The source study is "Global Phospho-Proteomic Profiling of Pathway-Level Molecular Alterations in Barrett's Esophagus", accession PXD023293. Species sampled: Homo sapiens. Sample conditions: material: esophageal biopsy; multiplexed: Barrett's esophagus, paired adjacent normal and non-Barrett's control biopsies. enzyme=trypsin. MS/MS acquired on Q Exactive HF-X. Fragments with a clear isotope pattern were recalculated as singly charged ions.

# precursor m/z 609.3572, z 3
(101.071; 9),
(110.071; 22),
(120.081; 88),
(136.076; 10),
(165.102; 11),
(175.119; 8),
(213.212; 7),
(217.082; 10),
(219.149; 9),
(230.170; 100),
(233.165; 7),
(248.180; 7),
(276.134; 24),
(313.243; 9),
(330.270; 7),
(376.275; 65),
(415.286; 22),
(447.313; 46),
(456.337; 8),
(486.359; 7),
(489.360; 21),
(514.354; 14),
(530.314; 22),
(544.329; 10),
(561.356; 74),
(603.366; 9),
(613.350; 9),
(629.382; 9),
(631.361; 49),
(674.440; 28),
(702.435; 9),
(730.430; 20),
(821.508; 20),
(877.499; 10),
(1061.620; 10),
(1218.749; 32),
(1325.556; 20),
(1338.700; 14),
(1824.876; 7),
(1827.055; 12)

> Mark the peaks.
101.071 is imm Q | 120.081 is imm F | 217.082 is b2 | 230.170 is tag ion | 276.134 is internal-FQ | 376.275 is y1 | 415.286 is internal-GK[TMT6plex] | 447.313 is y2 | 514.354 is internal-GK[TMT6plex]V | 530.314 is internal-DGK[TMT6plex] | 544.329 is y3-NH3 | 561.356 is y3 | 603.366 is a4 | 613.350 is b4-H2O | 629.382 is internal-DGK[TMT6plex]V | 631.361 is b4 | 674.440 is y4 | 702.435 is a5 | 730.430 is b5 | 821.508 is y5 | 877.499 is b6

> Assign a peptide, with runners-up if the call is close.
  TDGK[TMT6plex]VFQFLNAK[TMT6plex] (0.99)